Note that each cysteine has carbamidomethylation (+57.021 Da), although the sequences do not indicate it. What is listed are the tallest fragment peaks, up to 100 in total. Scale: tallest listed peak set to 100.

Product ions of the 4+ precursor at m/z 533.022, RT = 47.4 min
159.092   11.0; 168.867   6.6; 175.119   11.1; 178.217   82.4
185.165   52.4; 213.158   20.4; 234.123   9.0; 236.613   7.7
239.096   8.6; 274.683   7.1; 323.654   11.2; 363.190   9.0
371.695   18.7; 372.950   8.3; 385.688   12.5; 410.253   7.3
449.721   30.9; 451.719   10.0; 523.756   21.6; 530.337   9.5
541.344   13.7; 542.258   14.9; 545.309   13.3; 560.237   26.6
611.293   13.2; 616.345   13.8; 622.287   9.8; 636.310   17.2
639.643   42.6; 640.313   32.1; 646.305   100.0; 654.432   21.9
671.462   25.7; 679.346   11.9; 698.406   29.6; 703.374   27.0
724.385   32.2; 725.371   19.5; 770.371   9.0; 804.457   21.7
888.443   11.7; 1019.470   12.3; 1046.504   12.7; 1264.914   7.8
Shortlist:
1. VLPGMHHPIQMK(gg)PADSEK, fairly confident
Modifications: a diglycine remnant of ubiquitin on K12
Chemical formula: C92H149N27O27S2
Cleavages seen: 6 of 17
Source protein: CUGBP Elav-like family member 1 (CELF1, Q92879)
Observed mass: 2128.059 Da
Annotated peaks:
185.165: a2
213.158: b2
323.654: y6^2
363.190: y3
560.237: int. PGMHH
639.643: y16^3
646.305: y6
679.346: y11^2
888.443: y7
1019.470: y8

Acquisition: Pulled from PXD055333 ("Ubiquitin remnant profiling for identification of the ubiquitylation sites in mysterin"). Sample source (organism): Homo sapiens. Conditions of this sample: strain: HEK293T; material: cells; genotype: mysterin RING finger and ATPase mutant (H4014N/K2426A/K2775A) overexpression; extract: K-ε-GG ubiquitin remnant peptide enrichment. Peptides were produced with trypsin as the protease. Fragment spectra were generated by HCD and measured on Orbitrap Fusion Lumos.